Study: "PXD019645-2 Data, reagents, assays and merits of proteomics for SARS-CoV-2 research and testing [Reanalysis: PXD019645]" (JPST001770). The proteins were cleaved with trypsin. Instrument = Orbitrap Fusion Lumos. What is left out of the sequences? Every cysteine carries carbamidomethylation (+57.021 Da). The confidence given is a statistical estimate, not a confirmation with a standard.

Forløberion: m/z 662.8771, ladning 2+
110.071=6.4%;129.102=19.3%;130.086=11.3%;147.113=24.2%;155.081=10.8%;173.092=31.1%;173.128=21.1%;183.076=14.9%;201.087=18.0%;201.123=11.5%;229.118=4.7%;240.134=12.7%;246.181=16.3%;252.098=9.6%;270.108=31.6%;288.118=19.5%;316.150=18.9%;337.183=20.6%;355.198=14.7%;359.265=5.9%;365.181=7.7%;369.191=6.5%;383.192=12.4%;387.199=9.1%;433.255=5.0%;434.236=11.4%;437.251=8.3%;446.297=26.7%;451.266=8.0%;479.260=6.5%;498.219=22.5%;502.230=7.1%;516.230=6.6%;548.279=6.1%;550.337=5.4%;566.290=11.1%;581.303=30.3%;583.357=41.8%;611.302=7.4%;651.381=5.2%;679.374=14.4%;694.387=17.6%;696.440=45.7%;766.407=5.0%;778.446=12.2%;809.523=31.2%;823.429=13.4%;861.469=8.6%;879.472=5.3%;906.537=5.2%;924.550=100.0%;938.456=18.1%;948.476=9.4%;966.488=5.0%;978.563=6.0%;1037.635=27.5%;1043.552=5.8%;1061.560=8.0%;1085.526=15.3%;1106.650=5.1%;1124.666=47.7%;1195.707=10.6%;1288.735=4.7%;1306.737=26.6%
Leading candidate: EASIDILHSIVK
Probability correct: 99%
PTMs: none
Precursor mass error: -0.1 ppm
Backbone bonds with an ion: 11 of 11
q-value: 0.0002
Residues whose order the peaks leave open: none
Fragment annotation: 147.113 [y1], 246.181 [y2], 359.265 [y3], 446.297 [y4], 583.357 [y5], 696.440 [y6], 809.523 [y7], 924.550 [y8], 1037.635 [y9], 1124.666 [y10], 1195.707 [y11], 201.087 [b2], 288.118 [b3], 516.230 [b5], 966.488 [b9], 129.102 [y1-H2O], 130.086 [y1-NH3], 906.537 [y8-H2O], 1106.650 [y10-H2O], 183.076 [b2-H2O], 270.108 [b3-H2O], 383.192 [b4-H2O], 498.219 [b5-H2O], 611.302 [b6-H2O], 948.476 [b9-H2O], 1061.560 [b10-H2O], 173.092 [a2], 173.128 [SI-CO internal], 201.123 [SI internal], 229.118 [ID internal], 316.150 [SID internal], 437.251 [HSIV internal], 451.266 [ILHS internal], 479.260 [DILH internal], 110.071 [H immonium]